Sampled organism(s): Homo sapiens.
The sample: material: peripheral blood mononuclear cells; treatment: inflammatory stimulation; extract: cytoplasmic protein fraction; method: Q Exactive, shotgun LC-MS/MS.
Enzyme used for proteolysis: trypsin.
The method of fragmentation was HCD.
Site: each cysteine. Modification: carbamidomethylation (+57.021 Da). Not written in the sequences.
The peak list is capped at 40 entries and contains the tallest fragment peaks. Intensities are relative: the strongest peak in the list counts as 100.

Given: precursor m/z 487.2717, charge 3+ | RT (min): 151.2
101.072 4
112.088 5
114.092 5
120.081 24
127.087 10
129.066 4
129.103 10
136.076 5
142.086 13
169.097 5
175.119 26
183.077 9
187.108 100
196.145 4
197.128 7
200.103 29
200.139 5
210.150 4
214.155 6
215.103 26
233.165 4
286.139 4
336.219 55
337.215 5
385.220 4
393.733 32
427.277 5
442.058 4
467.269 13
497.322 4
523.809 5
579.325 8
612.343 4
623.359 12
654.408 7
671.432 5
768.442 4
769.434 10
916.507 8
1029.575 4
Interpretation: DVAQIFN(deam)NILRR
Probability correct: 99%
Mods: deamidation on N7; Theoretical neutral mass: 1458.7943 Da; Error: -0.7 ppm; Matched intensity: 77%; Protein: Calcium-binding protein 39 (CAB39, Q9Y376); Location: 97-108; Taxon: Homo sapiens; Measured neutral mass: 1458.793 Da; Residues the ladder does not order: D1-V2, N8-R11
Ions assigned:
101.072 4 imm Q
112.088 5 imm R-17
114.092 5 ?
120.081 24 imm F
127.087 10 ?
129.066 4 ?
129.103 10 ?
136.076 5 ?
142.086 13 ?
169.097 5 ?
175.119 26 y1
183.077 9 ?
187.108 100 a2
196.145 4 ?
197.128 7 ?
200.103 29 int. AQ
200.139 5 ?
210.150 4 ?
214.155 6 ?
215.103 26 b2
233.165 4 ?
286.139 4 b3
336.219 55 y5(2+)
337.215 5 ?
385.220 4 y6-17(2+)
393.733 32 y6(2+)
427.277 5 y3-17
442.058 4 ?
467.269 13 y7(2+)
497.322 4 int. NILR
523.809 5 y8(2+)
579.325 8 y9-17(2+)
612.343 4 ?
623.359 12 y10(2+)
654.408 7 y5-17
671.432 5 y5
768.442 4 ?
769.434 10 y6-17
916.507 8 y7-17
1029.575 4 ?